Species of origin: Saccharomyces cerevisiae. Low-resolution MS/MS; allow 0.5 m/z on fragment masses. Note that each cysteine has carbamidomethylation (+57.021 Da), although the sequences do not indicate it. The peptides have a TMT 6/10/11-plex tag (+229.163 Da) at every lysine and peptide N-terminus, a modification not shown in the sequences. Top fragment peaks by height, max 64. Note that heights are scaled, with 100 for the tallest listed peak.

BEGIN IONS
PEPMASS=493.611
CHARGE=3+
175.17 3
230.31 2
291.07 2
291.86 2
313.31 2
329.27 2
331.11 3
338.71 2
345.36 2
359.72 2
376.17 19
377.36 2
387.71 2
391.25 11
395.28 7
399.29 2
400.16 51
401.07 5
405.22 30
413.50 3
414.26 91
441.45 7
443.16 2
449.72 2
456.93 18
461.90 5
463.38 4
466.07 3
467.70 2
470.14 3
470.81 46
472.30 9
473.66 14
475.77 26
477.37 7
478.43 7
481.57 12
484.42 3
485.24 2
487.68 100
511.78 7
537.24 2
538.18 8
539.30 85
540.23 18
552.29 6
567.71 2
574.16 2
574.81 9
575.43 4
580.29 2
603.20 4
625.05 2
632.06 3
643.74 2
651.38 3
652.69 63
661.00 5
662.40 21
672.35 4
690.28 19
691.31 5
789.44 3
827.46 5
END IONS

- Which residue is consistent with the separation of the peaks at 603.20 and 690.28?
  It works out to 87.08, which fits serine (S) (residue mass 87.03).

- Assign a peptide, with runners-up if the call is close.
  {"VNCSHLYK": 0.99}

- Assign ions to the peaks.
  [(487.68, "parent-H2O 3+"), (414.26, "b5 2+"), (539.30, "y2"), (652.69, "y3"), (470.81, "b6 2+"), (405.22, "b5-H2O 2+"), (376.17, "y1"), (690.28, "b4"), (540.23, "y2 isotope"), (395.28, "y4 2+"), (552.29, "b7 2+"), (827.46, "b5"), (691.31, "b4 isotope"), (603.20, "b3"), (789.44, "y4"), (443.16, "b2"), (377.36, "y1 isotope")]

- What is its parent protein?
  Carbonic anhydrase (NCE103, P53615), residues 132 to 139.